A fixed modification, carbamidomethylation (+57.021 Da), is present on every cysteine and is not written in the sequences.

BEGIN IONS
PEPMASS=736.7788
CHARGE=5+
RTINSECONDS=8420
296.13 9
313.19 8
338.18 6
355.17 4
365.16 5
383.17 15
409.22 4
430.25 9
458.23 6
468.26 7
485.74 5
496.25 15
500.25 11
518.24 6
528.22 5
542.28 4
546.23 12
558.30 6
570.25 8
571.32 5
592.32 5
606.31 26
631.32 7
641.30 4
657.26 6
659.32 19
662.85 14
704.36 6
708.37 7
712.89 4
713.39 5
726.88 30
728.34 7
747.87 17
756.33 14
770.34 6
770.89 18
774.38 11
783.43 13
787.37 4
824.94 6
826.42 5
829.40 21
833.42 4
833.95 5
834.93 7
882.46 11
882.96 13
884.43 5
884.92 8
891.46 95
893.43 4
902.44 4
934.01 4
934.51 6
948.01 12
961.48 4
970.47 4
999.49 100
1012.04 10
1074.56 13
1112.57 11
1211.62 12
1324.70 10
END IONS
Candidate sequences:
  LQAVDDRYIHLQLTDIQYSASHIPQSEQWPK | 99%
Chemical formula: C165H251N45O51; Error: +4.0 ppm; Matched intensity: 74%; Backbone bonds with an ion: 18 of 30; Source protein: Vitellogenin-5 (vit-5, P06125); Order not shown by the fragments: L1-A3, V4-Y8, S19-H22, S26-E27, W29-K31
Interpreted peaks: 296.13 [int ASH] | 313.19 [b3] | 338.18 [int SHI] | 383.17 [int SASH] | 409.22 [int ASHI] | 430.25 [y3] | 458.23 [int QLTD] | 500.25 [y8^2] | 558.30 [y4] | 570.25 [int PQSEQ] | 606.31 [b10^2] | 662.85 [b11^2] | 726.88 [b12^2] | 747.87 [y13^2] | 756.33 [int PQSEQW] | 774.38 [y6] | 783.43 [b13^2] | 824.94 [b14-18^2] | 829.40 [y14^2] | 833.95 [b14^2] | 882.46 [b15-18^2] | 882.96 [b15-17^2] | 884.43 [y7-18] | 884.92 [y15-17^2] | 891.46 [b15^2] | 893.43 [y15^2] | 902.44 [y7] | 948.01 [b16^2] | 961.48 [b8] | 999.49 [y8] | 1012.04 [b17^2] | 1074.56 [b9] | 1112.57 [y9] | 1211.62 [b10] | 1324.70 [b11]

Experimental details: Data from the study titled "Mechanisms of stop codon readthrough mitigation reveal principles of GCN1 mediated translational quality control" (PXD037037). Species listed for the study: Caenorhabditis elegans and Homo sapiens. Protease for the digest: trypsin. The instrument in this experiment was Q Exactive HF; ions were fragmented by HCD.